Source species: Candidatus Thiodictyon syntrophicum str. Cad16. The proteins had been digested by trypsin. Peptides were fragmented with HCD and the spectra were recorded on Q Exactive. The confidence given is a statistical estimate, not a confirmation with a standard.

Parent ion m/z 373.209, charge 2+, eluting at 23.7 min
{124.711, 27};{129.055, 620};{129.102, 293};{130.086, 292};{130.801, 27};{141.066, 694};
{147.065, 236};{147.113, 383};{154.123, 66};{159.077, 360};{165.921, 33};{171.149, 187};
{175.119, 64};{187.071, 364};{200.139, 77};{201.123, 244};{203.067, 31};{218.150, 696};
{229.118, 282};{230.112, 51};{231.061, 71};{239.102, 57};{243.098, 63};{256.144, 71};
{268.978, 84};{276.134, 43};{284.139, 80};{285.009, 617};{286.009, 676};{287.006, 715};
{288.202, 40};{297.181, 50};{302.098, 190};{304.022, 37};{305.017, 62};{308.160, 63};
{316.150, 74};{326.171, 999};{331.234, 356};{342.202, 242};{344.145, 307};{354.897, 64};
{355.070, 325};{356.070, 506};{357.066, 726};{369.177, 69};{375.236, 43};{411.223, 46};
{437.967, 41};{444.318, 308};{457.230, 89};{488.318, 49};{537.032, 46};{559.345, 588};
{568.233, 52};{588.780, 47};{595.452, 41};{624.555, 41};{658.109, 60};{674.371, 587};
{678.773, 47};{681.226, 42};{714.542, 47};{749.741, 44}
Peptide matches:
1. ADDLLAK - 99%
Mods: none; Molecular formula: C32H56N8O12; Intensity explained: 39%; Backbone bonds with an ion: 6 of 6; From protein: peptidylprolyl isomerase (THSYN_23070, A0A2K8UH35); Position in protein: 221-227; Neutral mass: 744.403 Da; Stretches of unproven order: none
Marked peaks:
129.102 y(1)-H2O
130.086 y(1)-NH3
147.113 y(1)
159.077 a(2)
187.071 b(2)
200.139 y(2)-H2O
201.123 y(2)-NH3
218.150 y(2)
302.098 b(3)
331.234 y(3)
342.202 internal-DLL
344.145 internal-DDL
444.318 y(4)
457.230 internal-DDLL
559.345 y(5)
674.371 y(6)